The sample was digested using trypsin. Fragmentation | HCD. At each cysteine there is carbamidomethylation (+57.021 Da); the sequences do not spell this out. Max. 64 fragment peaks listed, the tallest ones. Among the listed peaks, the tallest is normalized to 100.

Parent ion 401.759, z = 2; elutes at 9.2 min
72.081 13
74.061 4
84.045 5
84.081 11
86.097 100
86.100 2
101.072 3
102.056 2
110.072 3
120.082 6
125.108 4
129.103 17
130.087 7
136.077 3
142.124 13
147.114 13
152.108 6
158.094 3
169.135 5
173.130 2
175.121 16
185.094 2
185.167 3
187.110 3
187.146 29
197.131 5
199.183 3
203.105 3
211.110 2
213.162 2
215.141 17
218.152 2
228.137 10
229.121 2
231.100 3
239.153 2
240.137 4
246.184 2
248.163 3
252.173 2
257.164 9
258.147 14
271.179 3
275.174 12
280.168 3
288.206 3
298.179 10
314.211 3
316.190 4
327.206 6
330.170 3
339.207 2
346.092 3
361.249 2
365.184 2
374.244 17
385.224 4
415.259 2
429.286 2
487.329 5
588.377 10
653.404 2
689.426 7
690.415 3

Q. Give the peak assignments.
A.
y1 147.11
y2 275.17
y3 374.24
y4 487.33
y5 588.38
y6 689.43
b2 215.14
b3 316.19
y1-H2O 129.10
y1-NH3 130.09
y2-H2O 257.16
y2-NH3 258.15
b2-H2O 197.13
b3-H2O 298.18
a2 187.15
int TT-H2O 185.09
int IV-CO 185.17
int TT 203.11
int IV 213.16
int VQ 228.14
int TIV 314.21
int TTIV 415.26
V immonium 72.08
T immonium 74.06
Q-NH3 immonium 84.05
K-NH3 immonium 84.08
L/I immonium 86.10
Q immonium 101.07

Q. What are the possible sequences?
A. LTTIVQK, 0.99

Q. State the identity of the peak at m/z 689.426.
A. The ion at m/z 689.426 is y6, corresponding to the last 6 residues (TTIVQK), charge 1+.

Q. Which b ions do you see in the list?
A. b2 and b3.

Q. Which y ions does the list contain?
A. y1, y2, y3, y4, y5 and y6.

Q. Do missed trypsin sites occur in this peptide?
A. Missed cleavages: none.